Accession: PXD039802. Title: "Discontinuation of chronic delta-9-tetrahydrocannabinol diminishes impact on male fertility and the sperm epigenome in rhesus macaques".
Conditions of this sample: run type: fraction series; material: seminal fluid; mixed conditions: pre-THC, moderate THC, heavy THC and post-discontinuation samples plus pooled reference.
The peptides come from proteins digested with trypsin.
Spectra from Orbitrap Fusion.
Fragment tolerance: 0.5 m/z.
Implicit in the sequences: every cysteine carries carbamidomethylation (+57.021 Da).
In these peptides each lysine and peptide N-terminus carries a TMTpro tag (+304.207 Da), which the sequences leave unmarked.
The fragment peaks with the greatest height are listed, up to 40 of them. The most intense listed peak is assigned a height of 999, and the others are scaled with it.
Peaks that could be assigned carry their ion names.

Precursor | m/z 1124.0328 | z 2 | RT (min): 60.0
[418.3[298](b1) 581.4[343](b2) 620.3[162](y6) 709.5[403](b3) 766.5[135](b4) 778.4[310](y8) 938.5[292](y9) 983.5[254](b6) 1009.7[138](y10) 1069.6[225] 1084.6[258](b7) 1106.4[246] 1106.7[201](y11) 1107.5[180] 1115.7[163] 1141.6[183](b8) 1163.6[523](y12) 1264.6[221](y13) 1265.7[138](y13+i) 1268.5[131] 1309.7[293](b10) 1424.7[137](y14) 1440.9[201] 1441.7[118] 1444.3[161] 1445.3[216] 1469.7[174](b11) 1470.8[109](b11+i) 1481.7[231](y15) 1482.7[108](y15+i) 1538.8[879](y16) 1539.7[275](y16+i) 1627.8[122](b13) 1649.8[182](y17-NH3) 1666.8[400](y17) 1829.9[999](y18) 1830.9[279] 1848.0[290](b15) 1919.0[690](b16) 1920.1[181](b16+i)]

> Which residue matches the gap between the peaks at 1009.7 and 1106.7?
The gap equals 97.0 and corresponds to proline (P), which has a residue mass of 97.1.

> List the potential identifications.
LYQGGCTGPACGTGYAPGR, confident

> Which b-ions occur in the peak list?
b1, b2, b3, b4, b6, b7, b8, b10, b11, b13, b15 and b16.

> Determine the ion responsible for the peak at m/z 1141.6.
The identity of the m/z 1141.6 peak is b8: the first 8 residues (LYQGGCTG), charge 1+.

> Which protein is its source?
Heat shock 70 kDa protein 1-like (HSPA1L, F7CZ86), residues 612 to 630 (shared; other genes: 1).

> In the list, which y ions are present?
y6, y8, y9, y10, y11, y12, y13, y14, y15, y16, y17 and y18.